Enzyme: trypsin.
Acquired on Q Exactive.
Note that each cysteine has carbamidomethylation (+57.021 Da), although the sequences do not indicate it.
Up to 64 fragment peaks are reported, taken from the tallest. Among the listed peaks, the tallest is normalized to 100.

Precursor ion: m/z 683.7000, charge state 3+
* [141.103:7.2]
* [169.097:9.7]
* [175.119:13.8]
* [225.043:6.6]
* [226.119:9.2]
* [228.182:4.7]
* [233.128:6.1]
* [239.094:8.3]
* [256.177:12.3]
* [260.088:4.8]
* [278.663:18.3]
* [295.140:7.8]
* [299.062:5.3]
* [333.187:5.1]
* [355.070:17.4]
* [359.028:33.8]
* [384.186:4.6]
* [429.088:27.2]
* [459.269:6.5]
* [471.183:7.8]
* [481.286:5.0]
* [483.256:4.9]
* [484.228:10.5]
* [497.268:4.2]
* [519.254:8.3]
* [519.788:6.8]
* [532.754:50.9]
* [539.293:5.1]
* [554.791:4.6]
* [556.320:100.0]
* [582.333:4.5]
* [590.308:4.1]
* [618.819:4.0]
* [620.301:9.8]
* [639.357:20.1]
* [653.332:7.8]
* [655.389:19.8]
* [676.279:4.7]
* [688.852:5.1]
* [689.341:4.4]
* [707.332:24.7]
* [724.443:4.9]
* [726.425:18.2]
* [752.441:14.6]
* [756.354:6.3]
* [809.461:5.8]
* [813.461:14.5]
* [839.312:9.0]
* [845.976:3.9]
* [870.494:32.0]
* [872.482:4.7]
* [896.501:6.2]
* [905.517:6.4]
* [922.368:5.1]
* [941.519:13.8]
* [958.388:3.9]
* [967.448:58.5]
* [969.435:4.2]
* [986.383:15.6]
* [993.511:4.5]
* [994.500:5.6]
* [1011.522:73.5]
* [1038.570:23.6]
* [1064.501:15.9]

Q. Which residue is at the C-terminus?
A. Arginine (R).

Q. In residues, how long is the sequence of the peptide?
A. Its length is 23 residues.

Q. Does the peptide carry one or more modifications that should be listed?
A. Nope.

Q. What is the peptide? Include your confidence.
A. RVPGATGIGSDPAGSAVPGAGVR
Est. probability: 0.99

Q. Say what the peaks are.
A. 175.12 y1 | 459.27 y5 | 556.32 y6 | 278.66 y6^2+ | 655.39 y7 | 726.43 y8 | 813.46 y9 | 941.52 y11 | 1038.57 y12 | 519.79 y12^2+ | 256.18 b2 | 481.29 b5 | 582.33 b6 | 639.36 b7 | 752.44 b8 | 809.46 b9 | 896.50 b10 | 1011.52 b11 | 554.79 b12^2+ | 590.31 b13^2+ | 618.82 b14^2+ | 539.29 y6-NH3 | 993.51 b11-H2O | 994.50 b11-NH3 | 653.33 b15-H2O^2+ | 688.85 b16-H2O^2+ | 689.34 b16-NH3^2+ | 228.18 a2 | 724.44 a8 | 141.10 internal PA-CO | 169.10 internal PA | 226.12 internal PGA | 260.09 internal GSD | 384.19 internal PGATG | 483.26 internal PAGSAV
Probably co-isolated: YM(ox)HNYNFPPYSTGETGR (3+, m/z 683.96): 333.19 y3 | 519.25 y5 | 620.30 y6 | 707.33 y7 | 839.31 b6 | 967.45 y9 | 986.38 b7 | 1064.50 y10